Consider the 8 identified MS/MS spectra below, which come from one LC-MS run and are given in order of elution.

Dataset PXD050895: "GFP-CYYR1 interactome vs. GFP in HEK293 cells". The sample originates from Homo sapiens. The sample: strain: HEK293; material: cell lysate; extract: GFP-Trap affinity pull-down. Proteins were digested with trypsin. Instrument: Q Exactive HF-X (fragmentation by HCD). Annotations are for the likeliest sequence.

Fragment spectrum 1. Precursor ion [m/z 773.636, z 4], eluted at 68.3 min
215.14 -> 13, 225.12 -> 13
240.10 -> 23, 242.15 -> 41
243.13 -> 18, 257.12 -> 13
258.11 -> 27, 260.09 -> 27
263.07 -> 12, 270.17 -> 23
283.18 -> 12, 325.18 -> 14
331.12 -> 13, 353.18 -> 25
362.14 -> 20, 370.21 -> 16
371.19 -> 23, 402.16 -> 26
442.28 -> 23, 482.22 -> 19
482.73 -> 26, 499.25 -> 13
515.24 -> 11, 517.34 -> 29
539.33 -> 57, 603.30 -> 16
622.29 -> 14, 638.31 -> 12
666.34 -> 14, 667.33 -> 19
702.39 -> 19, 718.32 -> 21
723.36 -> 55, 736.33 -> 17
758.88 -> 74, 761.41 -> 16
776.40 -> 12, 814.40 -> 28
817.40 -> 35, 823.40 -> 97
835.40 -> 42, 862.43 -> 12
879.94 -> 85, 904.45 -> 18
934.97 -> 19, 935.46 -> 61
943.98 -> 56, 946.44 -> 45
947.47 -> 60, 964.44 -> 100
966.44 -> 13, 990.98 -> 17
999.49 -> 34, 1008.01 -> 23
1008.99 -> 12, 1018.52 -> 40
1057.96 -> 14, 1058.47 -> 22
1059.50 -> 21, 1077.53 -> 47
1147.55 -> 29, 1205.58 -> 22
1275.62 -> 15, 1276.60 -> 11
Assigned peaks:
  517.34 y4
  761.41 y6 +ED
  1018.52 y9 +AGE
  1147.55 y10 +E
  1275.62 y11 +Q
  638.31 y11++
  723.36 y13++ +GL
  758.88 y14++ +A
  823.40 y15++ +E
  879.94 y16++ +L
  943.98 y17++ +Q
  1008.01 y18++ +Q
  258.11 b2 +EQ
  622.29 b5 +VHQ
  736.33 b7 +GG
  835.40 b8 +V
  964.44 b9 +E
  482.73 b9++
  1077.53 b10 +L
  1205.58 b11 +Q
  603.30 b11++
  667.33 b12++ +Q
  814.40 y15-H2O++
  934.97 y17-H2O++
  935.46 y17-NH3++
  999.49 y18-NH3++
  240.10 b2-H2O
  718.32 b7-H2O
  817.40 b8-H2O
  946.44 b9-H2O
  242.15 LQ internal
  257.12 QQ internal
  353.18 ELQ-H2O internal
  370.21 LQQ internal
  371.19 ELQ internal
  499.25 ELQQ internal
Sequences that fit:
- EQVHQGGVELQQLEAGLQEAGEEDTRLK	99%

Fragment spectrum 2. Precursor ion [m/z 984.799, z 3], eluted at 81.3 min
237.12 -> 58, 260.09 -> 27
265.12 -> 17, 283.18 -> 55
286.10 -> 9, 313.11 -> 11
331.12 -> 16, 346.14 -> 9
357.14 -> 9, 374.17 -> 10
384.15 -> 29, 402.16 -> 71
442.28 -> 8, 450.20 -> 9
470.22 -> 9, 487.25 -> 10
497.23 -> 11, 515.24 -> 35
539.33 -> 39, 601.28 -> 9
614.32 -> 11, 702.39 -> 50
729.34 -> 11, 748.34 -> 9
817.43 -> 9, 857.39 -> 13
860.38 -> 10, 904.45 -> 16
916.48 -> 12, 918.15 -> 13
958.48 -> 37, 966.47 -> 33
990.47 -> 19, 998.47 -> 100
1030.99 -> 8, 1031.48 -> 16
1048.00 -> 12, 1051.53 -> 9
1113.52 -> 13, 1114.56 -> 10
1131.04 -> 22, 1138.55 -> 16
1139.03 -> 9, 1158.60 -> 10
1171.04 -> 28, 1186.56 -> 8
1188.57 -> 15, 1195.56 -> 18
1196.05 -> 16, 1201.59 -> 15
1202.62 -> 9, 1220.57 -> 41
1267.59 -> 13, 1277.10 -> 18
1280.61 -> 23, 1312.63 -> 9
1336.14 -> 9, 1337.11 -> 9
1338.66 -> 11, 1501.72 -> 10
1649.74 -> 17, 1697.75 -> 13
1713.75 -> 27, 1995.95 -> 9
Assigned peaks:
  601.28 y5
  748.34 y6 +F
  958.48 y8 +PI
  1114.56 y10 +GV
  1201.59 y11 +S
  1338.66 y12 +H
  1501.72 y13 +Y
  966.47 y17++
  1030.99 y18++ +E
  1131.04 y20++ +SL
  1195.56 y21++ +E
  1280.61 y23++ +GL
  265.12 b2 +TY
  450.20 b4 +QG
  1186.56 y21-H2O++
  1336.14 y24-NH3++
  237.12 a2
  1031.48 y18++ iso1
Sequences that fit:
- TYQGLESLEEVCVYHSGVPIFHEGMK	99%
Looks chimeric with: SGDAAIVDMVPGKPM[+15.9949]CVESFSDYPPLGR, 3+, precursor 985.46. Ions: b3 260.09, b4 331.12, b5 402.16, y4 442.28, b6 515.24, y5 539.33, b7 614.32, y6 702.39, b8 729.34, b9 860.38, y8 904.45, y9 1051.53, b12 1113.52, y10 1138.55, y11 1267.59, y15 1713.75

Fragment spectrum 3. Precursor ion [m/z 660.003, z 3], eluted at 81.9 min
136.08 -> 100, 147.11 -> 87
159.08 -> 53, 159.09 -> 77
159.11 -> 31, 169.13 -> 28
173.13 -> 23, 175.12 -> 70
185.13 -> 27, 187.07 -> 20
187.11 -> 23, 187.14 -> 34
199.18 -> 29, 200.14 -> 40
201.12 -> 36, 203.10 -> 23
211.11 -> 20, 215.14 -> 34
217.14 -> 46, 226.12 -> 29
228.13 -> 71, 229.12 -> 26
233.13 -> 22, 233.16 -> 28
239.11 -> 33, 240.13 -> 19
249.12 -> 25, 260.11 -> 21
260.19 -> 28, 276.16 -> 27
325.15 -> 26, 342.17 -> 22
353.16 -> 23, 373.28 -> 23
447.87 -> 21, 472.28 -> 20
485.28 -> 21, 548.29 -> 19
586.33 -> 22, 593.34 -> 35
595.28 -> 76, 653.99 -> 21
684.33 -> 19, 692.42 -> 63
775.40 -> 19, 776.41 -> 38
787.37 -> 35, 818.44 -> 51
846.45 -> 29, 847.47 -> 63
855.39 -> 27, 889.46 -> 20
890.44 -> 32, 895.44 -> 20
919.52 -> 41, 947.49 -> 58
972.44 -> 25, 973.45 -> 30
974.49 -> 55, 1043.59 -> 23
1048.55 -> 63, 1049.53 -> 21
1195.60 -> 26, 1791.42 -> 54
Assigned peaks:
  147.11 y1 +K
  260.19 y2 +L
  373.28 y3 +L
  187.14 y3++
  818.44 y7
  947.49 y8 +E
  1195.60 y10 +FT
  228.13 b2 +LN
  342.17 b3 +N
  684.33 b7
  211.11 b2-NH3
  325.15 b3-NH3
  200.14 a2
Sequences that fit:
- LNNPGSTVFTEDCNILLK	99%

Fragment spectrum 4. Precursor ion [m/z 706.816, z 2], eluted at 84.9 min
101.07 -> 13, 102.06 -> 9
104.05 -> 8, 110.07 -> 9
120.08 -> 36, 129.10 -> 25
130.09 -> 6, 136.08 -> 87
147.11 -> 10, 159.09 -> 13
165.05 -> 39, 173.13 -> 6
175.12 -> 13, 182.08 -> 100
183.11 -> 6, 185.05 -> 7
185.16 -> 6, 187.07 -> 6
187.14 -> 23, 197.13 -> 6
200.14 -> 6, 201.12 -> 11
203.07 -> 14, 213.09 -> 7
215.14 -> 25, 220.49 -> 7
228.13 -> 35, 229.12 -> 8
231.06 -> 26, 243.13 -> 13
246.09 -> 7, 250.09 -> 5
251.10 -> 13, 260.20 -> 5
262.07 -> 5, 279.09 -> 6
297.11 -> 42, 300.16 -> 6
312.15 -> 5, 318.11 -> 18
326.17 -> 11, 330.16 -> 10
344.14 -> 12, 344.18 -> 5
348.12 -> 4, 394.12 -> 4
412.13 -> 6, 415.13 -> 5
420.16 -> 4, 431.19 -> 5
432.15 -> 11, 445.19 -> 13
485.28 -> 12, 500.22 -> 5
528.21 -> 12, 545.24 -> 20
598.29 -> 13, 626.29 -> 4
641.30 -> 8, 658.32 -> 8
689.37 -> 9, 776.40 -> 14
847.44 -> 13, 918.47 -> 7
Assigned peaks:
  182.08 y1 +Y
  297.11 y2 +D
  412.13 y3 +D
  228.13 b2 +LN
  545.24 b5 +MGE
  658.32 b6 +I
  279.09 y2-H2O
  394.12 y3-H2O
  528.21 b5-NH3
  641.30 b6-NH3
  200.14 a2
  300.16 GEI internal
  312.15 TLD-H2O internal
  318.11 MGE internal
  326.17 IET-H2O internal
  330.16 TLD internal
  344.14 LDD internal
  344.18 IET internal
  431.19 MGEI internal
  432.15 NMGE internal
  445.19 TLDD internal
  102.06 imm(E)
  104.05 imm(M)
  136.08 imm(Y)
Sequences that fit:
- LNMGEIETLDDY	99%

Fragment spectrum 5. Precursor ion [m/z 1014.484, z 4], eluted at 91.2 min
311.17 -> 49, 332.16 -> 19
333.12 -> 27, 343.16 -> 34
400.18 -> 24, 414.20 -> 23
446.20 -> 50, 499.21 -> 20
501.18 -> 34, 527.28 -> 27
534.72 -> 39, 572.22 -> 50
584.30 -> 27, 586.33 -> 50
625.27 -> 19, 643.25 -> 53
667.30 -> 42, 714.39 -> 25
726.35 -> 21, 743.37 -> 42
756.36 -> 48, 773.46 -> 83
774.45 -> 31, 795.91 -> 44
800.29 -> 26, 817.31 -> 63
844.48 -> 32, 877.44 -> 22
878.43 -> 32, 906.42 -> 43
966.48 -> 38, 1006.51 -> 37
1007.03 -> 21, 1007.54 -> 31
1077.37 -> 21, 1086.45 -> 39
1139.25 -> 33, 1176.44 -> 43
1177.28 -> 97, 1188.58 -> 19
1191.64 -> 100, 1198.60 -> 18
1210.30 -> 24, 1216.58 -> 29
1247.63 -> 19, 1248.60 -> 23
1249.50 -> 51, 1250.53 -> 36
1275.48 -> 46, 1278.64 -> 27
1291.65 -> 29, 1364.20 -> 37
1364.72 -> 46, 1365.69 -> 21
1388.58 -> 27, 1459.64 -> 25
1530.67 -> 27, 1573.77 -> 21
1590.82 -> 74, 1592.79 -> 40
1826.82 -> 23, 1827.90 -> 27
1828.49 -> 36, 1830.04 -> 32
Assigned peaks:
  773.46 y7
  844.48 y8 +A
  1007.54 y9 +Y
  1191.64 y11 +PS
  1278.64 y12 +S
  1590.82 y15 +PTN
  795.91 y15++
  877.44 y16++ +Y
  1248.60 y23++
  333.12 b3 +NM[+15.9949]A
  817.31 b7
  1086.45 b10 +PTA
  1249.50 b11 +Y
  1573.77 y15-NH3
  800.29 b7-NH3
  1826.82 b18-CH4SO
  311.17 PAAA internal
  332.16 AYP internal
  400.18 PTNS internal
  446.20 PAYN internal
Sequences that fit:
- NM[+15.9949]AYTGYPTAYPAAAPAYNPSLYPTNSPSYAPATLLMK	90%

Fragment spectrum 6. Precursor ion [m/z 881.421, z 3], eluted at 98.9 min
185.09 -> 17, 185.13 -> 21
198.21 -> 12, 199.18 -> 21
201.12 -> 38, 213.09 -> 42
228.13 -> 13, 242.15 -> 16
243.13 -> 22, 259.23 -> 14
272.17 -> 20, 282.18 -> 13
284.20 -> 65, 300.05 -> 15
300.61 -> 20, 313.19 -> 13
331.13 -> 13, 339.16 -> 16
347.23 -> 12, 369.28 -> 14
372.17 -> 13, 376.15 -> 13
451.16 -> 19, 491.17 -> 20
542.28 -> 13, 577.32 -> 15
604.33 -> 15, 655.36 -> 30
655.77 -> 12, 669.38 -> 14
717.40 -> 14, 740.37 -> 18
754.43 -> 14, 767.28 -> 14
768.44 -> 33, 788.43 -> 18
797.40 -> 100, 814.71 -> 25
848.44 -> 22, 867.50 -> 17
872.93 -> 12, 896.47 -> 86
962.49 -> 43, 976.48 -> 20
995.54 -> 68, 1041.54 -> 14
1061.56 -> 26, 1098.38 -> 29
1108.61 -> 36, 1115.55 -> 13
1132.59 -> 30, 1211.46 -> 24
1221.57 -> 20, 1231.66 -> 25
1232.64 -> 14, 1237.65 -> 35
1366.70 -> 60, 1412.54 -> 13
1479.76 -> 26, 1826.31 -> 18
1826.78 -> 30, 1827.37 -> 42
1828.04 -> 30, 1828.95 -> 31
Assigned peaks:
  604.33 y5
  962.49 y9
  1061.56 y10 +V
  1132.59 y11 +A
  1231.66 y12 +V
  976.48 y18++
  1221.57 y22++
  814.71 y22+++
  201.12 b2 +SI
Sequences that fit:
- SIPDYDFESDEIVAVCAAIAEKEK	90%

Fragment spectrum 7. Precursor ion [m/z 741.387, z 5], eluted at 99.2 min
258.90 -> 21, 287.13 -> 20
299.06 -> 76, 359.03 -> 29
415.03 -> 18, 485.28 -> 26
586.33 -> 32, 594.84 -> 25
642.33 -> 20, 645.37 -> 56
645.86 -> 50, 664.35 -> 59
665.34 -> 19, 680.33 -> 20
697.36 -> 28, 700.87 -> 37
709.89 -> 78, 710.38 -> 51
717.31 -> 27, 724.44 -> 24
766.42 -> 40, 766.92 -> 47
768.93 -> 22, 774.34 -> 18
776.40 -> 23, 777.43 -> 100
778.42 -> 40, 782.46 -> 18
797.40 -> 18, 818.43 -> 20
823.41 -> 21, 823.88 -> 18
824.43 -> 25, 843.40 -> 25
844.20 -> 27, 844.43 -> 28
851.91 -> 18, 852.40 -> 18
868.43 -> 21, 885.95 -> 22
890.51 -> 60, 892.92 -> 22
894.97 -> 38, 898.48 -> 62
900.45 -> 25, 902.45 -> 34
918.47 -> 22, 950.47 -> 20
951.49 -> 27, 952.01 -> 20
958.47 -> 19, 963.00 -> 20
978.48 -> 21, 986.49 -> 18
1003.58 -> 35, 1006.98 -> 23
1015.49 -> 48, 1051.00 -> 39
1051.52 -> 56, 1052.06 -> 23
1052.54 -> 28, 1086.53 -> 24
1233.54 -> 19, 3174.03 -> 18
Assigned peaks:
  664.35 y5
  777.43 y6 +I
  890.51 y7 +I
  1003.58 y8 +L
  594.84 y10++ +GQ
  645.37 y11++ +T
  709.89 y12++ +E
  766.42 y13++ +L
  894.97 y16++ +DAA
  851.91 b15++
  1015.49 b18++ +VLD
  1051.00 b19++ +A
  1086.53 b20++ +A
  586.33 y10-NH3++
  700.87 y12-H2O++
  1233.54 b11-NH3
  843.40 b15-NH3++
  892.92 b16-NH3++
  1006.98 b18-NH3++
  287.13 TGQ internal
  766.92 y13++ iso1
Sequences that fit:
- NSEGSLDRLYDTHITVLDAALETGQLIIMETRK	90%

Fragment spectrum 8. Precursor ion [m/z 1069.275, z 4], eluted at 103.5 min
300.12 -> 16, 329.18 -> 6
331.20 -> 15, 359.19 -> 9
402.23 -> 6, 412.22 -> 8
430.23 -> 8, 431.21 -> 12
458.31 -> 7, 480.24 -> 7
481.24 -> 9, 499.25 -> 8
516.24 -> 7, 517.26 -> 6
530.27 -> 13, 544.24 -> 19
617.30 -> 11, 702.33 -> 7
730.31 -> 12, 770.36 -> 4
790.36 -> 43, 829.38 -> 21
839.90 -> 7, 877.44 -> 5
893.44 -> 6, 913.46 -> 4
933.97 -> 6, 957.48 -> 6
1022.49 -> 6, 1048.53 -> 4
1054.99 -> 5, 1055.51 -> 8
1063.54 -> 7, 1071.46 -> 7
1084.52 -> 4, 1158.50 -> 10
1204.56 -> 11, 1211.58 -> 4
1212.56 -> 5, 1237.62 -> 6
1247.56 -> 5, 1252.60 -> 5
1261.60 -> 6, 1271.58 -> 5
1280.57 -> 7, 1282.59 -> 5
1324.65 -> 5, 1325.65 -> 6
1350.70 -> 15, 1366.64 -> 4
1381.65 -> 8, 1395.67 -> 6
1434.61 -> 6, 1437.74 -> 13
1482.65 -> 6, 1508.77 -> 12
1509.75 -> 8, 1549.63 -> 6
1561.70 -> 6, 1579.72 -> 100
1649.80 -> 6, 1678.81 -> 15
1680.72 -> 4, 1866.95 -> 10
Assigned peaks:
  480.24 y4
  617.30 y5 +H
  893.44 y7 +YL
  1022.49 y8 +E
  1280.57 y10 +EE
  1482.65 y12 +TT
  1579.72 y13 +P
  790.36 y13++
  1678.81 y14 +V
  839.90 y14++
  1054.99 y17++ +PFW
  1204.56 y20++ +PSD
  359.19 b4
  430.23 b5 +A
  517.26 b6 +S
  877.44 b16++
  1866.95 b17 +I
  933.97 b17++
  1561.70 y13-H2O
  412.22 b5-H2O
  499.25 b6-H2O
  331.20 a4
  402.23 a5
  300.12 PSD internal
  329.18 SGLA internal
  431.21 PFW internal
  530.27 PFWV internal
  544.24 PSDPF internal
Sequences that fit:
- TSGLASPQLVFSHWEIIPSDPFWVPTTEEEYLHFGEK	90%